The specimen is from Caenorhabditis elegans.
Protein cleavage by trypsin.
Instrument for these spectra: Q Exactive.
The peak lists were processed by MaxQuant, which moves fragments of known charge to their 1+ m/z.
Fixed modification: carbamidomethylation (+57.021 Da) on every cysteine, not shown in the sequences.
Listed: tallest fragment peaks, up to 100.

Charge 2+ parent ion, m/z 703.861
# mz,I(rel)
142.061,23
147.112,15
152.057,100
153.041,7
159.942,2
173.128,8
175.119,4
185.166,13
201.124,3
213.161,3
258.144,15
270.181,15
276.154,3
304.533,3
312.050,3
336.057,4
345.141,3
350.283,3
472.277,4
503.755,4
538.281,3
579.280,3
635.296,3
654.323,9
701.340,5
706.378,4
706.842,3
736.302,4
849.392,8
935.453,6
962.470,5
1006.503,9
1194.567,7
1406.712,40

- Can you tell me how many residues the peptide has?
  The peptide has 12 residues.

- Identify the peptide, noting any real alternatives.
  1) VIGMHYFSPVEK | 0.99

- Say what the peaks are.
  147.11 y1; 185.17 a2; 213.16 b2; 258.14 y2-18; 270.18 b3; 276.15 y2; 472.28 y4; 503.76 y8^2; 538.28 b5; 654.32 y11^2; 701.34 b6; 706.38 y6; 935.45 b8; 1006.50 y8; 1194.57 y10; 1406.71 prec

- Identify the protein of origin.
  Trifunctional enzyme subunit alpha, mitochondrial (ech-1.2, Q9GYT0), residues 511 to 522 (shared; other genes: 1).

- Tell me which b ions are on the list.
  b2, b3, b5, b6 and b8.

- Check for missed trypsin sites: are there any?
  There are none.

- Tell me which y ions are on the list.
  y1, y2, y4, y6, y8, y10 and y11.